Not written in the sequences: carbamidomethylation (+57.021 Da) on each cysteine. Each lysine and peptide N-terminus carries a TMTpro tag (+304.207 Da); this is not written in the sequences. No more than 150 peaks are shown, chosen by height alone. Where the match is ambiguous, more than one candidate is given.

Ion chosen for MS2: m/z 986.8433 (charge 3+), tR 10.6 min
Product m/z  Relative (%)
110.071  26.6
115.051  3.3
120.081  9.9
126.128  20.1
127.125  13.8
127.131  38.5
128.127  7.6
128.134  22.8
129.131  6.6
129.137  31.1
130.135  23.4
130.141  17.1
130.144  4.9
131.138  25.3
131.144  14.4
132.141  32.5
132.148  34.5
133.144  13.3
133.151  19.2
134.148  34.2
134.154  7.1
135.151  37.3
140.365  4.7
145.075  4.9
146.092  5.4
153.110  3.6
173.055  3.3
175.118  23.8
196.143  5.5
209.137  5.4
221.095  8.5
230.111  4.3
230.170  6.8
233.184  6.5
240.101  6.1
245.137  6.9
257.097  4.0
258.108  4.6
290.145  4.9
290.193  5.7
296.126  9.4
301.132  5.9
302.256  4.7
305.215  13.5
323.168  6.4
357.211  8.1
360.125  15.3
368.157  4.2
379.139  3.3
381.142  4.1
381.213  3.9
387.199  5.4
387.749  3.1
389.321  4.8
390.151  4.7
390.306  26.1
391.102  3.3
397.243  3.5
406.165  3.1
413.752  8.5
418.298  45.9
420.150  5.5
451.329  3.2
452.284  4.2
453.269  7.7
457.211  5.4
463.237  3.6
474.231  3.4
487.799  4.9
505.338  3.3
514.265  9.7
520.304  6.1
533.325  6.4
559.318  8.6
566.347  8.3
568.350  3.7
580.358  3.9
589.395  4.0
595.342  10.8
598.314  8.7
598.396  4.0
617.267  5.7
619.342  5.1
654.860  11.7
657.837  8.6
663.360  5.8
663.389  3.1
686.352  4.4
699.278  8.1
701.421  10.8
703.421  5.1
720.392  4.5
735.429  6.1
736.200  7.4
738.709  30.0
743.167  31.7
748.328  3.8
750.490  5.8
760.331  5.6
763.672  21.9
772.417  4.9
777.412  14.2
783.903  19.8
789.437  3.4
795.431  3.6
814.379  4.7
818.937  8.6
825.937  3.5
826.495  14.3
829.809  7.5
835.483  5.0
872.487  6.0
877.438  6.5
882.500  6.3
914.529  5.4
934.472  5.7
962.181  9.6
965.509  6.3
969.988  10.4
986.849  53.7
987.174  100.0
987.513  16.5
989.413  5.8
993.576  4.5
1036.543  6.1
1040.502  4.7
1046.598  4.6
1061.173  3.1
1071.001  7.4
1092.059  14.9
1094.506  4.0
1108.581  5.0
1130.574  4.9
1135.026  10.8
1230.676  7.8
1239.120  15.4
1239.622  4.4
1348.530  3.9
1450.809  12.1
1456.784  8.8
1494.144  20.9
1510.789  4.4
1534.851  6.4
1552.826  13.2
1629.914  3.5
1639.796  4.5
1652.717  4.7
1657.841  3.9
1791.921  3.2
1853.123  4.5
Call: IPM[Oxidation]DIMEQQPFLSDSKPSDR
Chance of being right: 0.90
Not ruled out: none in contention
Monoisotopic mass: 2957.5124 Da | Explained intensity: 43% | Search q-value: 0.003 | Protein match: Electrogenic sodium bicarbonate cotransporter 1 (SLC4A4, Q9Y6R1) | Taxon: Homo sapiens | Neutral mass: 2957.508 Da | Order not fixed by the main ion series: P2-D4, I5-Q9, P10-F11, D14-K16, P17-S18
Labelled peaks: 986.85 is precursor^3, 418.30 is b1, 127.13 is reporter ion, 135.15 is reporter ion, 132.15 is reporter ion, 134.15 is reporter ion, 132.14 is reporter ion, 129.14 is reporter ion, 390.31 is a1, 131.14 is reporter ion, 175.12 is y1, 130.14 is reporter ion, 128.13 is reporter ion, 126.13 is reporter ion, 133.15 is reporter ion, 130.14 is reporter ion, 131.14 is reporter ion, 826.50 is b5-64, 777.41 is b4, 127.13 is reporter ion, 305.22 is tag ion, 133.14 is reporter ion, 1552.83 is y11, 654.86 is y9^2, 120.08 is F immonium, 598.31 is y8^2, 128.13 is reporter ion, 134.15 is reporter ion, 129.13 is reporter ion, 965.51 is precursor-64^3, 872.49 is b5-18, 1108.58 is y7, 290.15 is y2, 130.14 is reporter ion, 474.23 is y4, 1791.92 is y13-17

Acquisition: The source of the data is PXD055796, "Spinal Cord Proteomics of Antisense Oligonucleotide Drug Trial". The sample comes from Homo sapiens. Sample conditions: run type: fraction series; material: spinal cord tissue; extract: high-pH reversed-phase peptide fraction; fraction: 86. enzyme=trypsin. Fragment spectra were generated by HCD and measured on Orbitrap Astral.